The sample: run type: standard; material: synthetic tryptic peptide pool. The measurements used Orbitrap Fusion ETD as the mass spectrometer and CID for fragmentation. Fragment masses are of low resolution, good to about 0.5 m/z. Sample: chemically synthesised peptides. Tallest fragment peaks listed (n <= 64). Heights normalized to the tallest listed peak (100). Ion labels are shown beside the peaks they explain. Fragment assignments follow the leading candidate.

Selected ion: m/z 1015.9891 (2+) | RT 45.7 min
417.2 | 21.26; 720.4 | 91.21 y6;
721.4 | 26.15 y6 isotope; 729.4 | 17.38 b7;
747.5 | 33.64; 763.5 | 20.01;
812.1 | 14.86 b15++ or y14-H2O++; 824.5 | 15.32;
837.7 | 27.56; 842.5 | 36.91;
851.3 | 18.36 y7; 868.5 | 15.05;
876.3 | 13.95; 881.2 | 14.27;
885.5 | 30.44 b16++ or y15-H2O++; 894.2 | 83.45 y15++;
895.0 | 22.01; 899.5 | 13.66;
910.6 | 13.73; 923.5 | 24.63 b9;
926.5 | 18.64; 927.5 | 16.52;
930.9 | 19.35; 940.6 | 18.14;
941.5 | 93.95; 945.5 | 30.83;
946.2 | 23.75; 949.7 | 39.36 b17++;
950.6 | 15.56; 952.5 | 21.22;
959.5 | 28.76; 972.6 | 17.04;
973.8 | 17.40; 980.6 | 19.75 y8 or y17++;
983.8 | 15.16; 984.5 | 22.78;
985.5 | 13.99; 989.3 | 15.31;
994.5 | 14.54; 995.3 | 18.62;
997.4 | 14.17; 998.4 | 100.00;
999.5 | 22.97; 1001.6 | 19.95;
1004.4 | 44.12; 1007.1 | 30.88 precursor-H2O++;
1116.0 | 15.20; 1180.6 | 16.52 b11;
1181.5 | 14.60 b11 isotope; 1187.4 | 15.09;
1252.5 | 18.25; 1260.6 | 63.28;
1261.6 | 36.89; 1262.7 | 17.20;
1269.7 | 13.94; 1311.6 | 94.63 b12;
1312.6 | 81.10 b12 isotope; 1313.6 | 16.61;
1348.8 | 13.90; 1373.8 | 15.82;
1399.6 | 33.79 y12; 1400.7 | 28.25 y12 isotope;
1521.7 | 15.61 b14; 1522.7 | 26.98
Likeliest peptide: AATFQLPGHQEMPLTFQD
Est. probability: 0.99
Alternatives: none close
Modified residues: none | Elemental formula: C91H135N23O28S | Precursor error: +3.4 ppm | Bond coverage: 8 of 17 | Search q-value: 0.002 | Termini: one end was not made by the enzyme